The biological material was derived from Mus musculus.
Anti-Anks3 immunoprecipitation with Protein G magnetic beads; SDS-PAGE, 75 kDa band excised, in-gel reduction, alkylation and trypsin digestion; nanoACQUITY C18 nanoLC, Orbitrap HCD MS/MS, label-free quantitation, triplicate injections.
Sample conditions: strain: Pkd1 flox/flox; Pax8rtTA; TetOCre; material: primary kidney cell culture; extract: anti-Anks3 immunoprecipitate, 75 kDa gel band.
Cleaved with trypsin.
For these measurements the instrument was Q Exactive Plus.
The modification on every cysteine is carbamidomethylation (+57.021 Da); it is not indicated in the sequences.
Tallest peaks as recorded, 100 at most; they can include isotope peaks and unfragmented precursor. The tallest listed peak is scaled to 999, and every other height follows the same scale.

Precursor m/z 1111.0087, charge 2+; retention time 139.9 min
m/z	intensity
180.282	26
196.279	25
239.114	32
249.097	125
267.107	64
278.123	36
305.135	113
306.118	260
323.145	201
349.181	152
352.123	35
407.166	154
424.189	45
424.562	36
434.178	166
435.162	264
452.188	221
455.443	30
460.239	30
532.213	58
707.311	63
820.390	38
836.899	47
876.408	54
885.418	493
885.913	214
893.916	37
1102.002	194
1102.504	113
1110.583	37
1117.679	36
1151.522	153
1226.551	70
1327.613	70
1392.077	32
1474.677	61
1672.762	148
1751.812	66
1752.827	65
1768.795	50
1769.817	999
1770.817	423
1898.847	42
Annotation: 239.11 int(HE-CO) | 249.10 int(HE-H2O) | 267.11 int(HE) | 305.14 b3-H2O | 306.12 b3-NH3 | 323.15 b3 | 349.18 y3 | 434.18 b4-H2O | 435.16 b4-NH3 | 452.19 b4 | 532.21 b5-NH3 | 707.31 y6 | 820.39 y7 | 836.90 y14(2+) | 876.41 b8-H2O | 885.42 y15(2+) | 885.91 y15(2+)+i | 1102.00 parent-H2O(2+) | 1102.50 parent-H2O(2+)+i | 1151.52 y9-H2O | 1226.55 y10 | 1327.61 y11 | 1474.68 y12 | 1672.76 y14 | 1751.81 y15-H2O | 1752.83 y15-H2O+i | 1769.82 y15 | 1770.82 y15+i | 1898.85 y16
Top hit: QGHEPPTFTGW[Oxidation]FLGWDSSR, 70% / none of these, 30%